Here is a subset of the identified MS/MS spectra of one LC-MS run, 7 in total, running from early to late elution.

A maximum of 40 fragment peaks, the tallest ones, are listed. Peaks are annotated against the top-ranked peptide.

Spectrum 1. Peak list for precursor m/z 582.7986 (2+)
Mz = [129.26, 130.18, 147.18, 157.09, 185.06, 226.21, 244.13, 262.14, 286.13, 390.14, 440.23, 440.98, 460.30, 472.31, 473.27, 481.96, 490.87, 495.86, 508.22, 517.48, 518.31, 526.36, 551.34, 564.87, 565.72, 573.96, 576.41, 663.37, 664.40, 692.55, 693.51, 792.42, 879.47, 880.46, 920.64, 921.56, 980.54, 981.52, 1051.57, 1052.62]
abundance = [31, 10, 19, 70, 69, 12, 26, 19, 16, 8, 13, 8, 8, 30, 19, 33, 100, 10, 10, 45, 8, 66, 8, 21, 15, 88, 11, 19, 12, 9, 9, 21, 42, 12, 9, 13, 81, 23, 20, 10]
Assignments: {"147.18": "y1", "262.14": "y2", "390.14": "y3", "576.41": "y4", "663.37": "y5", "792.42": "y6", "879.47": "y7", "440.23": "y7++", "980.54": "y8", "490.87": "y8++", "1051.57": "y9", "526.36": "y9++", "185.06": "b2", "286.13": "b3", "244.13": "y2-H2O", "481.96": "y8-H2O++", "517.48": "y9-H2O++", "157.09": "a2", "573.96": "precursor-H2O++", "880.46": "y7 M+1", "981.52": "y8 M+1", "1052.62": "y9 M+1"}
Peptide call: IATSESWKDK
Confidence: firm, 99%
Not ruled out: none

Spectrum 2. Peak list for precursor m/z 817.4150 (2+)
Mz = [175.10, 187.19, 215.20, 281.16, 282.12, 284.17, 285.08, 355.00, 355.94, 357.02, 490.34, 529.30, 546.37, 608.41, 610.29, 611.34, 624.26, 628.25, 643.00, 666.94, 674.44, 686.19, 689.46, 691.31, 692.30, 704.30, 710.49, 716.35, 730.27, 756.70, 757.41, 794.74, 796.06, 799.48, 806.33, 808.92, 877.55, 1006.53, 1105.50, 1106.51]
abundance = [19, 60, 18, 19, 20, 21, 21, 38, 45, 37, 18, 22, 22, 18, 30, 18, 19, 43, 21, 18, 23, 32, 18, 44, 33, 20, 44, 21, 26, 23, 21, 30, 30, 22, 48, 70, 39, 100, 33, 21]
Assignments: {"175.10": "y1", "691.31": "y6", "806.33": "y7", "877.55": "y8", "1006.53": "y9", "1105.50": "y10", "666.94": "y12++", "710.49": "y13++", "215.20": "b2", "529.30": "b5", "628.25": "b6", "757.41": "b7", "284.17": "b3-H2O", "610.29": "b6-H2O", "187.19": "a2", "285.08": "b3-NH3 or y2-H2O", "1106.51": "y10 M+1"}
Peptide call: TLSLNVEADAGMEKR
Confidence: firm, 99%
Not ruled out: none

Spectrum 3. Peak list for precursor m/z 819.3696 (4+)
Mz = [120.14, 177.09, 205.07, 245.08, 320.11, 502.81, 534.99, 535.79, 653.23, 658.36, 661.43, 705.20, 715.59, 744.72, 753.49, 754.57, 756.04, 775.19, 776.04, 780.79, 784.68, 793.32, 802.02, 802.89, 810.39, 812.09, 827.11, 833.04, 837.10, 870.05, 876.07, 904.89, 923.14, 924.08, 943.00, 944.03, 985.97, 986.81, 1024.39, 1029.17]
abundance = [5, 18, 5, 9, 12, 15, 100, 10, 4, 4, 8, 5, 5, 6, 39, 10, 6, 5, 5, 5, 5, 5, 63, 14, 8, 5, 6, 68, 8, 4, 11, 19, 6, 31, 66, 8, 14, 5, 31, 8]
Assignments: {"661.43": "y15++", "705.20": "y16++", "753.49": "y17++", "502.81": "y17+++", "802.02": "y18++", "534.99": "y18+++", "923.14": "y20++", "1029.17": "y22++", "833.04": "y25+++", "904.89": "y27+++", "924.08": "y28+++", "943.00": "y29+++", "985.97": "y30+++", "1024.39": "y31+++", "205.07": "b2", "320.11": "b3", "837.10": "b15++", "177.09": "a2", "876.07": "y26+++ or b9", "120.14": "immonium F"}
Peptide call: GFDEGGSEPRWPDELPPSGGDRFGGGGSAGGNR
Confidence: good, 90%
Not ruled out: none

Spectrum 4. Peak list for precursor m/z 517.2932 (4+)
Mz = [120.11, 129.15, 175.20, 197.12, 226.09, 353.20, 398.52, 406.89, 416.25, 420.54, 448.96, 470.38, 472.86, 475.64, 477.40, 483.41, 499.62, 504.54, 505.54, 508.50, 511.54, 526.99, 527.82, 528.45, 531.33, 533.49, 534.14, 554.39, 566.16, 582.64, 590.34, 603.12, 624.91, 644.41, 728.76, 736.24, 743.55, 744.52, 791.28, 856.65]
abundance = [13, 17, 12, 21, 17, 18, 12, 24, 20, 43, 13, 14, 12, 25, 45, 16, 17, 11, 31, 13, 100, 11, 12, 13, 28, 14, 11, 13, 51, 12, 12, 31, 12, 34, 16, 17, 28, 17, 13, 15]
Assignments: {"175.20": "y1", "416.25": "y4", "531.33": "y5", "644.41": "y6", "743.55": "y7", "856.65": "y8", "582.64": "y11++", "736.24": "y14++", "566.16": "y16+++", "353.20": "b3-H2O", "528.45": "b10-H2O++", "744.52": "y7 M+1"}
Peptide call: ELQPQGIHVAHIVIDGAIR
Confidence: firm, 99%
Not ruled out: none

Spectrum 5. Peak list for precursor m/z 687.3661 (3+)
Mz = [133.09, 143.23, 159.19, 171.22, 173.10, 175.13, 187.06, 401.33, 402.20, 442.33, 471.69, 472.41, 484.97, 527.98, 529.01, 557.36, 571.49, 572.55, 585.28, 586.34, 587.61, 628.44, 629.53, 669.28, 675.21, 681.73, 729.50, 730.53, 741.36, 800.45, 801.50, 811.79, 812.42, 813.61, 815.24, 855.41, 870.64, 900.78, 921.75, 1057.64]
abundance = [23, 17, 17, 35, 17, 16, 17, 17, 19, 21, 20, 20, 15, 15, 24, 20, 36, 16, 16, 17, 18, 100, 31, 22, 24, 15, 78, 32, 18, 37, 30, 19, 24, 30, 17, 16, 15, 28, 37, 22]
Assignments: {"175.13": "y1", "401.33": "y3", "571.49": "y5", "628.44": "y6", "729.50": "y7", "800.45": "y8", "171.22": "b2", "529.01": "y10-H2O++", "855.41": "b9-H2O", "484.97": "b10-H2O++", "143.23": "a2", "681.73": "precursor-H2O+++", "572.55": "y5 M+1", "629.53": "y6 M+1", "730.53": "y7 M+1"}
Peptide call: VAVGTQDTTINC[+57.0215]ATGGLLIR
Confidence: good, 90%
Not ruled out: none

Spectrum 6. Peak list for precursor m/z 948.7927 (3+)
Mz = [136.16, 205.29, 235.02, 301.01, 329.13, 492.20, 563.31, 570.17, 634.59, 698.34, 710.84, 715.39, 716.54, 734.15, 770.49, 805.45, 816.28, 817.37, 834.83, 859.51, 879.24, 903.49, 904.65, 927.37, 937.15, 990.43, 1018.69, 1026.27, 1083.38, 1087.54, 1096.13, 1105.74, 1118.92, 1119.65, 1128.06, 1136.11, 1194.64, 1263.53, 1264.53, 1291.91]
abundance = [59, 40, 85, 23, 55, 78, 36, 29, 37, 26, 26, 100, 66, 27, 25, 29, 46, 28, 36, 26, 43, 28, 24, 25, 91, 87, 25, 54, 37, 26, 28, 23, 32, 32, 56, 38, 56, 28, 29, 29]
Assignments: {"715.39": "y6", "816.28": "y7", "903.49": "y8", "990.43": "y9", "1194.64": "y11", "1291.91": "y24++", "492.20": "b4", "698.34": "y6-NH3", "927.37": "b8-H2O", "235.02": "a2", "563.31": "a5", "136.16": "immonium Y", "817.37": "y7 M+1"}
Peptide call: YVNDVPWAHLDIAGVGM[+15.9949]SSTPSEINR
Confidence: good, 90%
Not ruled out: none

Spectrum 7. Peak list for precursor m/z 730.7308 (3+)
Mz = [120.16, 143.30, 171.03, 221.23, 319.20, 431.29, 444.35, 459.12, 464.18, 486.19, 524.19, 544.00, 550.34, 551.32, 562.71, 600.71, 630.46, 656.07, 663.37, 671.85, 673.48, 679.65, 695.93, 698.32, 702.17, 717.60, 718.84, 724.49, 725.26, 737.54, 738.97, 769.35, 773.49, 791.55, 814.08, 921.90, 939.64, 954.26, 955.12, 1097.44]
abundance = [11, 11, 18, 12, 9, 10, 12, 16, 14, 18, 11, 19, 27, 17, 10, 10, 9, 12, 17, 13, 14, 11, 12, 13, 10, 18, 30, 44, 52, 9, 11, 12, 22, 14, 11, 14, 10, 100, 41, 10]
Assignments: {"319.20": "y3", "550.34": "y6", "663.37": "y7", "954.26": "y18++", "171.03": "b2", "600.71": "b11++", "773.49": "y8-H2O", "791.55": "y8 or b8-NH3", "120.16": "immonium F"}
Peptide call: GLLPALRSEDFLSQLSGSTAK
Confidence: good, 90%
Not ruled out: none

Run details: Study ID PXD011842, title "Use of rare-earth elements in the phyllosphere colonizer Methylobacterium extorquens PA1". The sample originates from Methylorubrum extorquens PA1. The study examines how rare-earth elements such as La3+ regulate methanol dehydrogenases and other proteins in the phyllosphere bacterium Methylobacterium extorquens PA1. Proteomes of bacteria recovered from Arabidopsis thaliana leaves (in planta) were compared with those of bacteria grown on plates, and La3+-regulated proteins were identified in defined media. Recorded for this sample: strain: PA1; material: bacterial cells; setting: in planta (Arabidopsis thaliana phyllosphere). Enzyme used for proteolysis: trypsin. Spectra were recorded on Orbitrap Fusion using HCD fragmentation. Fragment m/z values are accurate only to about 0.5.